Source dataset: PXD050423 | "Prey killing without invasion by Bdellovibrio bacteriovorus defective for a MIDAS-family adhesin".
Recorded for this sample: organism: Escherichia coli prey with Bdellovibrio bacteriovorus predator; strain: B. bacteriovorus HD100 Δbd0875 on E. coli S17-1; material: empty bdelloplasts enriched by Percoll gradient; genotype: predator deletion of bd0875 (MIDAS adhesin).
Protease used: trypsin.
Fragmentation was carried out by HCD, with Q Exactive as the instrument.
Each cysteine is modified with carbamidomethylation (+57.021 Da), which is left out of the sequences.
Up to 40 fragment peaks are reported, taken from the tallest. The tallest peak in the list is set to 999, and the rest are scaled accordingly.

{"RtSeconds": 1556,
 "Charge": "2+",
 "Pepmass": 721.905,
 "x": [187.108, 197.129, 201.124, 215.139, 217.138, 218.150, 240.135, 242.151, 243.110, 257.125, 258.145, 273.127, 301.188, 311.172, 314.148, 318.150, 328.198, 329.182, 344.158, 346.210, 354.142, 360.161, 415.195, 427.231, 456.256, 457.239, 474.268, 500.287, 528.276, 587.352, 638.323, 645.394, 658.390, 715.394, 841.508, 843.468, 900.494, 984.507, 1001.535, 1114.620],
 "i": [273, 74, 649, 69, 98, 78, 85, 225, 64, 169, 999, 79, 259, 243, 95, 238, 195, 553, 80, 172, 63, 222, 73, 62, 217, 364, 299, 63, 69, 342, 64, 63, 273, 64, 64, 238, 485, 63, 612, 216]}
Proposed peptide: SLGALTGGQALQQAK [confident]
Modifications: none | Calculated mass: 1441.7889 Da | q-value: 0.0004 | Observed mass: 1441.795 Da | Termini: one end was not made by the enzyme | Order not fixed by the main ion series: S1-L2, G8-Q9, A14-K15
Marked peaks: 258.145 b3 | 201.124 b2 | 1001.535 y10 | 329.182 b4 | 900.494 y9 | 457.239 y4-NH3 | 587.352 y5 | 474.268 y4 | 658.390 y6 | 301.188 a4 | 311.172 b4-H2O | 843.468 y8 | 242.151 int. LQ | 456.256 y4-H2O | 1114.620 y11 | 328.198 y3-H2O | 346.210 y3 | 257.125 int. QQ | 314.148 int. GGQA | 240.135 b3-H2O | 344.158 int. TGGQ | 218.150 y2 | 197.129 int. LT-H2O | 215.139 int. LT | 243.110 int. GGQ | 984.507 y10-NH3